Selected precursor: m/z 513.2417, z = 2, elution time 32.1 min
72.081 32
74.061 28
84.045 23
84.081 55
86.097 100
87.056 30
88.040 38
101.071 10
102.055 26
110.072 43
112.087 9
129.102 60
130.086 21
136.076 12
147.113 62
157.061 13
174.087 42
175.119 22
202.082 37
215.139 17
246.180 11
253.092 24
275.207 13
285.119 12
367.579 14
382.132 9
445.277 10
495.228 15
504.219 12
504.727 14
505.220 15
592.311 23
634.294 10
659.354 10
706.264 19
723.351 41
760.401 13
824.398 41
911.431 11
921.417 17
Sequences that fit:
#1 NSTMM(ox)QAVK | 0.98
Modified residues: oxidation on M5 | Error: +0.7 ppm | Explained intensity: 58% | From protein: mRNA-decapping enzyme 1A (DCP1A, Q9NPI6) | Protein positions: 338-346 | Organism: Homo sapiens | Observed mass: 1024.469 Da
Peak labels:
imm V 72.081
imm T 74.061
imm Q-NH3 84.045
imm K-NH3 84.081
a1 87.056
imm Q 101.071
y1-H2O 129.102
y1-NH3 130.086
y1 147.113
a2 174.087
b2 202.082
y2 246.180
b3-H2O 285.119
y4 445.277
parent-NH3²⁺ 504.727
y5 592.311
y6-CH4SO 659.354
y6 723.351
y7-CH4SO 760.401
y7 824.398
y8 911.431

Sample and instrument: The sample originates from Homo sapiens. Sample conditions: material: glioblastoma cell line cells. Tandem mass spectra were obtained by HCD.